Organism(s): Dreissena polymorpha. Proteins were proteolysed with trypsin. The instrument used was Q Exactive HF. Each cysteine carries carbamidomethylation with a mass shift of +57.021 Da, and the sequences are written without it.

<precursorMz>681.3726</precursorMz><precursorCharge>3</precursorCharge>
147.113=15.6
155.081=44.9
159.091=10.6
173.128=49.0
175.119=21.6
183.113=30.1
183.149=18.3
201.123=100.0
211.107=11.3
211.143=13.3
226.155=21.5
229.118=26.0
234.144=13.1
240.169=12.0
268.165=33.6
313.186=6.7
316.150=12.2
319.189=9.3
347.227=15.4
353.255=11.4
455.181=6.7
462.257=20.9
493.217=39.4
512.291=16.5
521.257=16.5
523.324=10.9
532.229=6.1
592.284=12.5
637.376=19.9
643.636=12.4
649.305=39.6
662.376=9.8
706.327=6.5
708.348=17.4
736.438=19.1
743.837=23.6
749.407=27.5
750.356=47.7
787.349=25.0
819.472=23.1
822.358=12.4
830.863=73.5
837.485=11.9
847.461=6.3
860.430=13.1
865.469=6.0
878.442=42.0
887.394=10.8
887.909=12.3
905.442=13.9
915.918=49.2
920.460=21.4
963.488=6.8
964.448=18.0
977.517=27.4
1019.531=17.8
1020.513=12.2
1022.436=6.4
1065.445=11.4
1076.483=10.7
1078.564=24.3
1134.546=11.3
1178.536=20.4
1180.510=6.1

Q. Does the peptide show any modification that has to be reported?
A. No modifications to list.

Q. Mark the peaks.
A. 147.113 [y1 +K], 234.144 [y2 +S], 347.227 [y3 +L], 462.257 [y4 +D], 662.376 [y6 +SI], 749.407 [y7 +S], 878.442 [y8 +E], 977.517 [y9 +V], 1078.564 [y10 +T], 229.118 [b2 +EV], 865.469 [b8], 860.430 [y8-H2O], 211.107 [b2-H2O], 847.461 [b8-H2O], 201.123 [a2], 837.485 [a8], 313.186 [int. PKS], 316.150 [int. VES], 523.324 [int. PKSPI]

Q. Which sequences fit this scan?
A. EVPKSPINVTVESSIDLSK
ID confidence: 99%

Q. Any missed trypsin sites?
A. Missed sites: 1, after K4.

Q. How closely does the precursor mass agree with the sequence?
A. Theoretical m/z 681.3720; mass error +0.8 ppm.

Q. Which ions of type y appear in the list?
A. y1, y2, y3, y4, y6, y7, y8, y9 and y10.